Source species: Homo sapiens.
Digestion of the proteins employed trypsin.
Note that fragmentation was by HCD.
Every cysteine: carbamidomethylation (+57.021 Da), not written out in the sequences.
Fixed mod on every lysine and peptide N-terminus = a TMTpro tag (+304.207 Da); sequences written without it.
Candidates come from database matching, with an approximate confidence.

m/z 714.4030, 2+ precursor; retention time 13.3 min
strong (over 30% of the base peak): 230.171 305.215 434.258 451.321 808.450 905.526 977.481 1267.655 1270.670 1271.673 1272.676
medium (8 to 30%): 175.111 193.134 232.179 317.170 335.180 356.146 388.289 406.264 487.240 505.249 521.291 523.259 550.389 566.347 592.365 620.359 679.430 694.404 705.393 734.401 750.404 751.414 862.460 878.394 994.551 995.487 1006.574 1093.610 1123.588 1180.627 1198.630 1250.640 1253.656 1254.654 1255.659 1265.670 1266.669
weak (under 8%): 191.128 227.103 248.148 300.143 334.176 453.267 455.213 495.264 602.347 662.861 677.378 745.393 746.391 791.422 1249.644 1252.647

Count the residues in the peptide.
Residue count: 7.

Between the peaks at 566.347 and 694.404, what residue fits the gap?
The spacing of 128.057 matches glutamine (Q), whose residue mass is 128.059.

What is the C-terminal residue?
That is lysine (K).

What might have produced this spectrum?
ESVNQDK 0.99

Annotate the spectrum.
- 305.22: cleaved tag
- 406.26: a1
- 434.26: b1
- 451.32: y1
- 521.29: b2
- 566.35: y2
- 592.37: a3
- 602.35: b3-H2O
- 620.36: b3
- 677.38: y3-NH3
- 694.40: y3
- 705.39: prec-H2O++
- 734.40: b4
- 791.42: y4-NH3
- 808.45: y4
- 862.46: b5
- 977.48: b6
- 994.55: y6

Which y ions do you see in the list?
y1, y2, y3, y4 and y6.

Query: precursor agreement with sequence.
Error in ppm: +0.1 (calculated m/z 714.4029).

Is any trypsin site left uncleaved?
Count: 0.